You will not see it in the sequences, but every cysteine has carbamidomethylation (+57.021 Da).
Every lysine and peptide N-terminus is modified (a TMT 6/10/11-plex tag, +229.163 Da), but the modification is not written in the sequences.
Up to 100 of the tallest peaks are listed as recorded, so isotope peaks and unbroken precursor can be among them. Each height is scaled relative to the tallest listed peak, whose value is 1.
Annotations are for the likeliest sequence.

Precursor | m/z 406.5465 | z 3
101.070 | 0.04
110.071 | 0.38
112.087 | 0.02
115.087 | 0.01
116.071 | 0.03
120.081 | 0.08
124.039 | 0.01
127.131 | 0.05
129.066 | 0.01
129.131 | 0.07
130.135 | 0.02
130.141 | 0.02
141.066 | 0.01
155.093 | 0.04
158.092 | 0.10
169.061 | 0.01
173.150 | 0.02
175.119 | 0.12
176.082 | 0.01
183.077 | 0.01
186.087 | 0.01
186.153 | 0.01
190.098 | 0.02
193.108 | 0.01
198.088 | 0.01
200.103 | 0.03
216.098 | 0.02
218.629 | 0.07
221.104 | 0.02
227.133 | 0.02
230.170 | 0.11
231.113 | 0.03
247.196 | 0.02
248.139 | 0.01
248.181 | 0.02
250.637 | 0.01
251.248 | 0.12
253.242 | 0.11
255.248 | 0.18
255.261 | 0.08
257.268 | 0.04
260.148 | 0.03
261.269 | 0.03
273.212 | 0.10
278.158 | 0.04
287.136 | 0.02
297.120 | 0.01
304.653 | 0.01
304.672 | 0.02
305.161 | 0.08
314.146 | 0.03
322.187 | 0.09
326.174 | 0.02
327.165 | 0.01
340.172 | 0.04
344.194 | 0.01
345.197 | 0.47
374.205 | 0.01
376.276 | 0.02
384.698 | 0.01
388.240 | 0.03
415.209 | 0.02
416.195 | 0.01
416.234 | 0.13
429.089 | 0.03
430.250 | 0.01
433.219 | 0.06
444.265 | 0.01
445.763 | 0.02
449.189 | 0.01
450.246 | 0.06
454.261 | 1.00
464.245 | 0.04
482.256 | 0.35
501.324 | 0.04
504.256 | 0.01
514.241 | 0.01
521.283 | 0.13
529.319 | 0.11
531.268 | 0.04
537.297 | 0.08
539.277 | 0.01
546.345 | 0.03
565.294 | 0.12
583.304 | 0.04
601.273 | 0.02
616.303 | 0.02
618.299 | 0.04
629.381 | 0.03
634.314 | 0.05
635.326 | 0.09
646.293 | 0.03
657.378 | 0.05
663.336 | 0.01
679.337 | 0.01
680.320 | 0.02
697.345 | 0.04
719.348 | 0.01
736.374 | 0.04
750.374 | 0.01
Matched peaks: 101.070 (immonium Q), 110.071 (immonium H), 112.087 (immonium R-NH3), 120.081 (immonium F), 127.131 (reporter ion), 129.131 (reporter ion), 130.135 (reporter ion), 130.141 (reporter ion), 158.092 (y(1)-NH3), 175.119 (y(1)), 186.087 (int(NA)), 198.088 (int(TN-H2O)), 200.103 (int(AQ)), 216.098 (int(TN)), 230.170 (cleaved tag), 287.136 (int(TNA)), 305.161 (y(2)-NH3), 314.146 (int(NAQ)), 322.187 (y(2)), 340.172 (b(4)-H2O++), 345.197 (b(1)), 384.698 (b(5)++), 433.219 (y(3)-NH3), 450.246 (y(3)), 454.261 (a(2)), 464.245 (b(2)-H2O), 482.256 (b(2)), 504.256 (y(4)-NH3), 521.283 (y(4)), 565.294 (b(3)-H2O), 583.304 (b(3)), 618.299 (y(5)-NH3), 635.326 (y(5)), 679.337 (b(4)-H2O), 680.320 (b(4)-NH3), 697.345 (b(4)), 719.348 (y(6)-NH3), 736.374 (y(6)), 750.374 (b(5)-H2O)
Proposed peptides:
1) DHTNAQFR (99%)
Modifications: only the fixed ones; Chemical formula: C49[13C]4H81N16[15N]O16; Bond coverage: 7 of 7; From protein: NADH dehydrogenase [ubiquinone] iron-sulfur protein 3, mitochondrial (A0A3Q2DSV9); Residues: 99-106; Observed mass: 1216.618 Da; Stretches of unproven order: none

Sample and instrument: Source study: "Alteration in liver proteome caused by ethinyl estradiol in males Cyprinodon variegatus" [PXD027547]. The sample derives from Cyprinodon variegatus. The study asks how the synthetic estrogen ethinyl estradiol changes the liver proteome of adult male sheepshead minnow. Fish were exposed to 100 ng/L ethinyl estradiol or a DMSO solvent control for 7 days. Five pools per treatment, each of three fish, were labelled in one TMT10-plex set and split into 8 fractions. Experimental condition: run type: fraction series; material: liver; sex: male; TMT mix: 5 ethinyl estradiol 100 ng/L pools and 5 solvent control (DMSO) pools; time: 7 days exposure. enzyme=trypsin. The instrument used was LTQ Orbitrap Elite.